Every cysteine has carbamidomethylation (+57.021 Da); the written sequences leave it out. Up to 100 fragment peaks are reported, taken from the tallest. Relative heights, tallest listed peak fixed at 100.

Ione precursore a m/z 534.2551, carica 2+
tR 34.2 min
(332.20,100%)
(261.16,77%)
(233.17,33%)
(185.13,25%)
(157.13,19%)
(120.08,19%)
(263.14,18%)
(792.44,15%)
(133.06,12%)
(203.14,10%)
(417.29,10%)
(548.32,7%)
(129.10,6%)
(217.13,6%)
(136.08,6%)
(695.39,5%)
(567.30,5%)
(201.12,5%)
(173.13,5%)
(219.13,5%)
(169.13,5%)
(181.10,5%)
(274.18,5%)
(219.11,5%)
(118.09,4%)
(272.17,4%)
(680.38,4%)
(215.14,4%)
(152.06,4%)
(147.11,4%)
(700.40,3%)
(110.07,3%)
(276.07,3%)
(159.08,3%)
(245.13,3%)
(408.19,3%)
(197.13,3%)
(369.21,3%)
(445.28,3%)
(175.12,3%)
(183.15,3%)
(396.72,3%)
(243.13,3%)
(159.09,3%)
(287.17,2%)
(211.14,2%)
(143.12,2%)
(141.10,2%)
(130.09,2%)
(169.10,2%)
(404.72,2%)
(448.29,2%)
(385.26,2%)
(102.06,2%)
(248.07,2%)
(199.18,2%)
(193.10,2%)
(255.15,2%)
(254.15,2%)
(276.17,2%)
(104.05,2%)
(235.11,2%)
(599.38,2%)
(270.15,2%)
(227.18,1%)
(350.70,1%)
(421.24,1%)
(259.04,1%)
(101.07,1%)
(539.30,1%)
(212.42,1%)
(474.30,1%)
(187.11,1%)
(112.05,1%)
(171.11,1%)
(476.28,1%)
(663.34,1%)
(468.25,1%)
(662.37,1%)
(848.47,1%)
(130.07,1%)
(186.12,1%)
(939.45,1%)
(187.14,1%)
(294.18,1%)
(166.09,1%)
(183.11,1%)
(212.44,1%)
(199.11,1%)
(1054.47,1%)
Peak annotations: 120.08 (imm(F)); 136.08 (imm(Y)); 175.12 (y(1)); 248.07 (a(2)); 255.15 (y(2)-NH3); 272.17 (y(2)); 276.07 (b(2)); 385.26 (y(3)); 396.72 (y(6)²⁺); 548.32 (y(4)); 695.39 (y(5)); 792.44 (y(6))
Sequences that fit:
1. DCPFYIPR: 0.90
PTMs: only the fixed ones | Monoisotopic mass: 1066.4906 Da | Intensity explained: 13% | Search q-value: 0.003 | Protein: tRNA (uracil-O(2)-)-methyltransferase (TRM44, Q02648) | Species: Saccharomyces cerevisiae | Precursor neutral mass: 1066.496 Da | Order not shown by the fragments: D1-C2

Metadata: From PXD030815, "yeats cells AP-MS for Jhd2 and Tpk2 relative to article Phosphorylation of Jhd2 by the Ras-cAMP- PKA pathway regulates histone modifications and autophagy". Sampled organism(s): Saccharomyces cerevisiae. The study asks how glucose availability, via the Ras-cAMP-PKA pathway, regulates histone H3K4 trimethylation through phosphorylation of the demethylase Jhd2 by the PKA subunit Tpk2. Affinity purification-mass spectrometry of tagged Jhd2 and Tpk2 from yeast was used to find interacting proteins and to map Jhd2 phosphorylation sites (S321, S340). Experimental condition: material: affinity-purified protein complexes from cell lysate; medium: YPD rich medium; time: grown to OD600 1.0; extract: anti-FLAG or IgG bead affinity purification, on-bead trypsin digest. Proteins were cut into peptides with trypsin. MS instrument: Q Exactive HF | fragmentation: HCD.